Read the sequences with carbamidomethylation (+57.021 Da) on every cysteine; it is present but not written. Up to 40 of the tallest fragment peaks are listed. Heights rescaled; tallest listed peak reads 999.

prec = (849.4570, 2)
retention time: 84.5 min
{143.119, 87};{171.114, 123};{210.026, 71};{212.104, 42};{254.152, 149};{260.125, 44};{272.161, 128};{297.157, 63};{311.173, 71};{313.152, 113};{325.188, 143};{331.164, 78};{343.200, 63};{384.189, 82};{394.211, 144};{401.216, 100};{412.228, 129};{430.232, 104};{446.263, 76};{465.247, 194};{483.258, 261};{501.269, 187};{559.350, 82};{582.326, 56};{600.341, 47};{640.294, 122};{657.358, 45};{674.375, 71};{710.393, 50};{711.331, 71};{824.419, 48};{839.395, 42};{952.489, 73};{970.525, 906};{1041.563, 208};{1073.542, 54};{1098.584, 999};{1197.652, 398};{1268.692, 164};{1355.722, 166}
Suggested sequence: AVTASAVGAPAQDLDALK (confidence 0.99)
Modified residues: none
Chemical formula: C73H124N20O26
Calculated mass: 1696.8996 Da
Error: -0.1 ppm
Explained intensity: 80%
Cleavages seen: 11 of 17
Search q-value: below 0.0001
Residues the ladder does not order: A1-V2, P10-Q12, D15-K18
Explained peaks:
| m/z | ion |
|---|---|
| 446.263 | y4+ |
| 559.350 | y5+ |
| 674.375 | y6+ |
| 970.525 | y9+ |
| 1041.563 | y10+ |
| 1098.584 | y11+ |
| 1197.652 | y12+ |
| 1268.692 | y13+ |
| 1355.722 | y14+ |
| 171.114 | b2+ |
| 272.161 | b3+ |
| 343.200 | b4+ |
| 430.232 | b5+ |
| 501.269 | b6+ |
| 600.341 | b7+ |
| 657.358 | b8+ |
| 254.152 | b3-H2O+ |
| 325.188 | b4-H2O+ |
| 483.258 | b6-H2O+ |
| 582.326 | b7-H2O+ |
| 710.393 | b9-H2O+ |
| 143.119 | a2+ |
| 260.125 | int(TAS) |
| 297.157 | int(PAQ) |
| 331.164 | int(TASA) |
| 640.294 | int(PAQDLD) |

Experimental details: Enzyme used for proteolysis: trypsin. The mass spectrometer used for acquisition was Q Exactive.